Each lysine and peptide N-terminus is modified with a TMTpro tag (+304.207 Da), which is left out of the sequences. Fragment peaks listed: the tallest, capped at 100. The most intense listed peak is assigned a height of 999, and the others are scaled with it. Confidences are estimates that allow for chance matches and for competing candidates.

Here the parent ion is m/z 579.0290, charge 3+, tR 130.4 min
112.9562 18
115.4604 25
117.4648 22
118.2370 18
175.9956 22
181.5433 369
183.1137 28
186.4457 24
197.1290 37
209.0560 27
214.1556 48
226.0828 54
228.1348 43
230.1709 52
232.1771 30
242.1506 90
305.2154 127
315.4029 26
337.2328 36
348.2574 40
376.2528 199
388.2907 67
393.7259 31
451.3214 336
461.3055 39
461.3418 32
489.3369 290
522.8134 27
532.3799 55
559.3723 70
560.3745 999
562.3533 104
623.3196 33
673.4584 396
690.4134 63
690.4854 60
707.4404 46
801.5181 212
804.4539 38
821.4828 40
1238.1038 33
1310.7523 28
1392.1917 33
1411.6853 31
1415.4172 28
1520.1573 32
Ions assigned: 214.1556 [internal LQ-CO], 228.1348 [internal LN], 242.1506 [internal LQ], 305.2154 [intact tag], 348.2574 [a1], 376.2528 [b1], 451.3214 [y1], 461.3418 [a2], 489.3369 [b2], 532.3799 [a3], 560.3745 [b3], 562.3533 [y2-NH3], 673.4584 [b4], 690.4134 [y3-NH3], 707.4404 [y3], 801.5181 [b5], 804.4539 [y4-NH3], 821.4828 [y4]
Suggested sequence: ALALQLNQQK
Est. probability: 99%
PTMs: only the fixed ones; Calculated mass: 1734.0649 Da; Mass error: +0.2 ppm; Matched intensity: 71%; Bonds covered: 8 of 9; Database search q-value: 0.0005; Source protein: Dystonin (Dst, Q91ZU6); Order taken from the database: none

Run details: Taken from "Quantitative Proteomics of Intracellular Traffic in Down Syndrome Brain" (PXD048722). The biological source of the sample is Mus musculus. Conditions of this sample: strain: Ts65Dn x B6C3F1 offspring; material: cerebral cortex synaptic fraction; extract: Triton-insoluble synaptic fraction. The protease here was trypsin. Instrument of acquisition: Orbitrap Fusion.